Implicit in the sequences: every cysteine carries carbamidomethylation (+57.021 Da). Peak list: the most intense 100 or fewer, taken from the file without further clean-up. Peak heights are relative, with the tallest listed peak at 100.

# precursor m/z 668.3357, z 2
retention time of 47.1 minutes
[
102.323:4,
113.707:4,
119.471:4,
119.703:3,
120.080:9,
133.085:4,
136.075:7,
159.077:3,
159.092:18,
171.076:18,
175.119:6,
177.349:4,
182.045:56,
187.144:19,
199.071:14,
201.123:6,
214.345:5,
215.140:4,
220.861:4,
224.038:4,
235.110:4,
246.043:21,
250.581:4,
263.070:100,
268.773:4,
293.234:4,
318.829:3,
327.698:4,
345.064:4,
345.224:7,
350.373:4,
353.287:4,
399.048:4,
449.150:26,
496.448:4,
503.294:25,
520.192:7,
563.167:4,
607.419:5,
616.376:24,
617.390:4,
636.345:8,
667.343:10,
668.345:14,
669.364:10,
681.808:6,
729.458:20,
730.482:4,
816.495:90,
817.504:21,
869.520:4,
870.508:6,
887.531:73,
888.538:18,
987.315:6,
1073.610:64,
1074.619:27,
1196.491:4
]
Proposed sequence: DM[Oxidation]WASLLSAGIR
How sure: 90%
Modifications: oxidation on M2
Formula: C58H94N16O18S
Calculated monoisotopic mass: 1334.6653 Da
Precursor mass error: -6.3 ppm
Explained intensity: 69%
From protein: Nesprin-1 (SYNE1, Q8NF91)
Residues: 3368-3379
Species: Homo sapiens
Residues whose order the peaks leave open: D1-M2, S8-A9, G10-I11
Peak annotations: 159.077 int. AS, 159.092 immonium W, 175.119 y1, 199.071 b2-CH4SO, 201.123 int. SL, 263.070 b2, 345.224 y3, 449.150 b3, 503.294 y5, 520.192 b4, 616.376 y6, 636.345 parent-CH4SO++, 668.345 parent++, 729.458 y7, 816.495 y8, 817.504 y8 M+1, 869.520 y9-H2O, 870.508 y9-NH3, 887.531 y9, 888.538 y9 M+1, 1073.610 y10, 1074.619 y10 M+1

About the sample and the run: Organism: Homo sapiens. Proteins were digested with trypsin. Dissociation method: HCD.